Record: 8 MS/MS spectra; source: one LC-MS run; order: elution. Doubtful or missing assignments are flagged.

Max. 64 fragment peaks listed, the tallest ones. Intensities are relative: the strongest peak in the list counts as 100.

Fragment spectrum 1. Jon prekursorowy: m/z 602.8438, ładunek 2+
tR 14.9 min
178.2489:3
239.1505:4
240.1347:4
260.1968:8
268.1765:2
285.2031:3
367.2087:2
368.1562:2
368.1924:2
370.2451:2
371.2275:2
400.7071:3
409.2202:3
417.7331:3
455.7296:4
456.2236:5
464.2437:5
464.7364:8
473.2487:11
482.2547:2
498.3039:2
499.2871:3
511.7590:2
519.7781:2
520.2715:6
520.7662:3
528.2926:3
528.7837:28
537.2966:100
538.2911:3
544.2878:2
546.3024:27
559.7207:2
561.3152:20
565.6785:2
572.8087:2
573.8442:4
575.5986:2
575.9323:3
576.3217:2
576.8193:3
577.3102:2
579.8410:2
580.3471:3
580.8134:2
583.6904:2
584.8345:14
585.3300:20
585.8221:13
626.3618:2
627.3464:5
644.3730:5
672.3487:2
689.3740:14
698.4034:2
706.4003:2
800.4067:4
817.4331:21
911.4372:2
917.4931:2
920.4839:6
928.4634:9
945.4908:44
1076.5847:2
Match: KRFEQQQKL [99%]
Calculated monoisotopic mass: 1203.6724 Da | Residues whose order the peaks leave open: F3-E4
Peak labels: 260.1968 is y2+, 268.1765 is b2-NH3+, 285.2031 is b2+, 370.2451 is y3-H2O+, 371.2275 is y3-NH3+, 400.7071 is b6-NH3++, 409.2202 is b6++, 464.2437 is b7-H2O++, 464.7364 is b7-NH3++, 473.2487 is b7++, 498.3039 is y4-H2O+, 499.2871 is y4-NH3+, 528.2926 is b8-H2O++, 528.7837 is b8-NH3++, 537.2966 is b8++, 544.2878 is b4-NH3+, 561.3152 is b4+, 627.3464 is y5-NH3+, 644.3730 is y5+, 672.3487 is b5-NH3+, 689.3740 is b5+, 800.4067 is b6-NH3+, 817.4331 is b6+, 917.4931 is a7+, 920.4839 is y7+, 928.4634 is b7-NH3+, 945.4908 is b7+, 1076.5847 is y8+

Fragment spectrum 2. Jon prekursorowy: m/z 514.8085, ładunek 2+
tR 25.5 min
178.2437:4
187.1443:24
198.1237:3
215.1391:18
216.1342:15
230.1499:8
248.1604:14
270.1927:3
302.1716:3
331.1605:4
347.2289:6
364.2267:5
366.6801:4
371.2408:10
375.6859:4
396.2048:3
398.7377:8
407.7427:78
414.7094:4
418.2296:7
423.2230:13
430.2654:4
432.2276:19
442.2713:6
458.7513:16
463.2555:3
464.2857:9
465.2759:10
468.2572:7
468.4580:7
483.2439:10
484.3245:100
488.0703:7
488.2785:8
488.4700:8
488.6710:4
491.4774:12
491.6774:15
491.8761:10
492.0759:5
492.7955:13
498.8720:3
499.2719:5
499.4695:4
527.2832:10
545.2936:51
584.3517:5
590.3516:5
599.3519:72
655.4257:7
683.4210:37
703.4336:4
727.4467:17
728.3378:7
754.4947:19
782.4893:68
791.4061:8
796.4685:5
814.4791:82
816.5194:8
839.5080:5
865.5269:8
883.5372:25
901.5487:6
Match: TLSKDIRPV [99%]
Calculated monoisotopic mass: 1027.6026 Da | Residues whose order the peaks leave open: P8-V9
Peak labels: 187.1443 is a2+, 198.1237 is int. SK-H2O, 215.1391 is b2+, 216.1342 is int. SK, 270.1927 is int. IR, 302.1716 is b3+, 331.1605 is int. SKD, 364.2267 is y6++, 371.2408 is y3+, 398.7377 is b7-H2O++, 407.7427 is b7++, 430.2654 is b4+, 464.2857 is y8++, 484.3245 is y4+, 527.2832 is b5-H2O+, 545.2936 is b5+, 599.3519 is y5+, 727.4467 is y6+, 796.4685 is b7-H2O+, 814.4791 is b7+
Probably co-isolated: GRILSGVVTK (2+), giving 248.1604 is y2+, 347.2289 is y3+, 584.3517 is b6+, 590.3516 is y6+, 683.4210 is b7+, 703.4336 is y7+, 782.4893 is b8+, 816.5194 is y8+, 883.5372 is b9+

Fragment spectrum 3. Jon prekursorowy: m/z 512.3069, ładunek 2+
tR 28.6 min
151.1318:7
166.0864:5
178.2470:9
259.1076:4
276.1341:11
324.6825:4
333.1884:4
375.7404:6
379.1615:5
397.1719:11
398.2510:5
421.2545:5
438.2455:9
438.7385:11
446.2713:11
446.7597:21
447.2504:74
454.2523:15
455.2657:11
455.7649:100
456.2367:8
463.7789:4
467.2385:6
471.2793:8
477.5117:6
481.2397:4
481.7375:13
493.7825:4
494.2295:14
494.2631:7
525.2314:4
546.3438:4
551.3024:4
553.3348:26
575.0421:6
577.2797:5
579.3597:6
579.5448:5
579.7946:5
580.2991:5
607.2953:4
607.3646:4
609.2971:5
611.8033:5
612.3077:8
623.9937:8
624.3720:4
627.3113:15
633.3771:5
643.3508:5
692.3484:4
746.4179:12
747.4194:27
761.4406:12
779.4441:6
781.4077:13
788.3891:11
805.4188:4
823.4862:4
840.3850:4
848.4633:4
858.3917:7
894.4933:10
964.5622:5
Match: RRSAPPLNL [90%]
Calculated monoisotopic mass: 1022.5985 Da | Residues whose order the peaks leave open: R1-S3, P5-N8
Peak labels: 324.6825 is b6-NH3++, 438.2455 is b8-NH3++, 446.7597 is b8++, 454.2523 is b4-NH3+, 471.2793 is b4+, 551.3024 is b5-NH3+, 553.3348 is y5+, 624.3720 is y6+, 761.4406 is b7-NH3+

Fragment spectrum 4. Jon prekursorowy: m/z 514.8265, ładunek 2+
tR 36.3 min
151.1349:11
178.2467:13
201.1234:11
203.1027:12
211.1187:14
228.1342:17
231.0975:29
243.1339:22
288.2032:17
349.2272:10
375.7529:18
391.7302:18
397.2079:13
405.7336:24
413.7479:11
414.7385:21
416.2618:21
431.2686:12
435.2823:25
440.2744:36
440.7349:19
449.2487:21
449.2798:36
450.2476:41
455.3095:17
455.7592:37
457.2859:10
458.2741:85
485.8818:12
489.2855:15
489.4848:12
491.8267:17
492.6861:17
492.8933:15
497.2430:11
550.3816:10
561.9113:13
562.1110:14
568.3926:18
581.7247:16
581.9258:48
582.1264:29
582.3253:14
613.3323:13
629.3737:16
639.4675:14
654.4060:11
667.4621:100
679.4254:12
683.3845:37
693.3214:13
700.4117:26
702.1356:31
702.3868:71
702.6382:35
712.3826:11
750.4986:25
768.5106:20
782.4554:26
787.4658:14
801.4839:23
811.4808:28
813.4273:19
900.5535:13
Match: ARVKLVTEL [99%]
Calculated monoisotopic mass: 1027.6390 Da | Residues whose order the peaks leave open: A1-K4
Peak labels: 211.1187 is b2-NH3+, 243.1339 is y2-H2O+, 375.7529 is b7-H2O++, 440.2744 is b8-H2O++, 449.2798 is b8++, 455.3095 is b4+, 550.3816 is b5-H2O+, 568.3926 is b5+, 639.4675 is a6+, 667.4621 is b6+, 750.4986 is b7-H2O+, 768.5106 is b7+

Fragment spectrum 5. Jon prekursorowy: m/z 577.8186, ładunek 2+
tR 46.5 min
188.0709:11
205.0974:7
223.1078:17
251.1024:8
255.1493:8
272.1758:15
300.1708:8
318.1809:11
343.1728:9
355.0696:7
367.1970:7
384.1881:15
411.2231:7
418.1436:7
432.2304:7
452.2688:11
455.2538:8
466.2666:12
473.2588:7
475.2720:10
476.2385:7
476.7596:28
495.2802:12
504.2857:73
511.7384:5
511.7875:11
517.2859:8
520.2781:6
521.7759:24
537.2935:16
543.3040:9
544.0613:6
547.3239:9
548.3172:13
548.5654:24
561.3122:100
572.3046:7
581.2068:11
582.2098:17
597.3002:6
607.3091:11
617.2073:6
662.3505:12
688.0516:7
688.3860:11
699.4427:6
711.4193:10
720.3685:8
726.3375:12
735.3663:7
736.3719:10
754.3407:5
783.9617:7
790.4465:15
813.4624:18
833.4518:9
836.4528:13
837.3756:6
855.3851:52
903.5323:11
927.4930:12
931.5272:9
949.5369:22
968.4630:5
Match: ARSELYLRF [90%]
Calculated monoisotopic mass: 1153.6244 Da | Residues whose order the peaks leave open: A1-R2, S3-E4, L5-Y6
Peak labels: 495.2802 is b8++, 711.4193 is y5+, 720.3685 is b6+, 833.4518 is b7+, 927.4930 is y7+
Probably co-isolated: WLEENVHEV (2+), giving 300.1708 is b2+, 384.1881 is y3+, 597.3002 is y5+, 726.3375 is y6+, 855.3851 is y7+, 968.4630 is y8+

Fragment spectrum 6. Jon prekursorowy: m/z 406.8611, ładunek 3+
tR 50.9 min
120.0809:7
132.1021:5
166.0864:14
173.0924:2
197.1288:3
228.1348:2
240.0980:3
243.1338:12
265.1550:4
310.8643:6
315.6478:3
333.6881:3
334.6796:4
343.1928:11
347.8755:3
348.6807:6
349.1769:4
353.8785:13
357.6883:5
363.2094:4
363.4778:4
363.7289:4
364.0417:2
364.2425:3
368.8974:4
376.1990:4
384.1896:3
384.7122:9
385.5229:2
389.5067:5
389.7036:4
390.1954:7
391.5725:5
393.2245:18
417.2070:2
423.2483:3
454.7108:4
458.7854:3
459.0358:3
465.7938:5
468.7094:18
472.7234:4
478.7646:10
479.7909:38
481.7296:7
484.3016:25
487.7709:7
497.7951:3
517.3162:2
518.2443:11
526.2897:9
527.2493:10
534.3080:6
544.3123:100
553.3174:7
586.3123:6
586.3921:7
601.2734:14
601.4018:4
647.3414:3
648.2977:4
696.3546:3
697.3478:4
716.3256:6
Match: QQEHFFHVF [99%]
Calculated monoisotopic mass: 1217.5618 Da | Residues whose order the peaks leave open: F5-H7
Peak labels: 120.0809 is F immonium, 166.0864 is y1+, 240.0980 is b2-NH3+, 265.1550 is y2+, 348.6807 is y5++, 417.2070 is y6++, 468.7094 is b7-H2O++, 472.7234 is y7-H2O++, 481.7296 is y7++, 518.2443 is b8-H2O++, 527.2493 is b8++, 696.3546 is y5+

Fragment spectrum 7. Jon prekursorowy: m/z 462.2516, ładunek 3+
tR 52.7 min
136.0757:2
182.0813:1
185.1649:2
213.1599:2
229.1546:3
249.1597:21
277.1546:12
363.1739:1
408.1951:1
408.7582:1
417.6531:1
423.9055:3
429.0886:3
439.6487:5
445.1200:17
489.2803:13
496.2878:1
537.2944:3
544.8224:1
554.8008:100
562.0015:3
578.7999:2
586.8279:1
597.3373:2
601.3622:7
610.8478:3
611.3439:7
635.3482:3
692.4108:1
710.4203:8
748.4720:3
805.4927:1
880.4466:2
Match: YLMGERLGVHPL [90%]
Calculated monoisotopic mass: 1383.7333 Da | Residues whose order the peaks leave open: G4-H10, P11-L12
Peak labels: 136.0757 is Y immonium, 229.1546 is y2+, 249.1597 is a2+, 277.1546 is b2+, 408.1951 is b3+, 489.2803 is y9++, 554.8008 is y10++, 578.7999 is b10++, 611.3439 is y11++

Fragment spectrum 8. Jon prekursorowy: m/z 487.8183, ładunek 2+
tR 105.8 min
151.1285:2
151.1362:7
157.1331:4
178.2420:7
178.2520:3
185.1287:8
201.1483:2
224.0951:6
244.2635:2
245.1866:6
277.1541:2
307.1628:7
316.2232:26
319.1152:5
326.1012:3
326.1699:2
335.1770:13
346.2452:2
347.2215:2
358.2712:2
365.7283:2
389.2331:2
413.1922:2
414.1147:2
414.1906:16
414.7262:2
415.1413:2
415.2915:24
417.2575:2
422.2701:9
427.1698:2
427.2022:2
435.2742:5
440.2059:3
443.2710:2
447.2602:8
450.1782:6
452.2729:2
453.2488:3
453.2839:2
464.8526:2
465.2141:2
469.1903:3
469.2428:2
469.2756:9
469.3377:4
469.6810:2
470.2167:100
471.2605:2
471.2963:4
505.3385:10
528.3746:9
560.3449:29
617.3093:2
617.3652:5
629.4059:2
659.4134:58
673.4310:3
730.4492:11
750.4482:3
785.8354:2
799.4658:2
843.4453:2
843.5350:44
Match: LYGLIVALI [75%] / IYGLIVALL [20%]
Peak labels (top candidate): 157.1331 is int. AL-CO, 185.1287 is int. AL, 245.1866 is y2+, 277.1541 is b2+, 316.2232 is y3+, 415.2915 is y4+, 447.2602 is b4+, 528.3746 is y5+, 560.3449 is b5+, 659.4134 is b6+, 730.4492 is b7+, 843.5350 is b8+

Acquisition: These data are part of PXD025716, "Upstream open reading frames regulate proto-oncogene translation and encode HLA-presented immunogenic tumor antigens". Sample species: Homo sapiens. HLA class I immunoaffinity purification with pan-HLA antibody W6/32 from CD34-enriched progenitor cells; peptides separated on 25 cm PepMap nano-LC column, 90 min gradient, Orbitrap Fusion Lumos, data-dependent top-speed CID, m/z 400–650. Recorded for this sample: material: CD34-enriched hematopoietic progenitor cells from mobilized blood; clinical group: benign (no hematological malignancy); extract: HLA class I peptides (W6/32 immunoaffinity); method: nano-LC-MS/MS, Orbitrap Fusion Lumos, CID, positive. Enzyme field: none; sample not digested. Fragmentation: CID.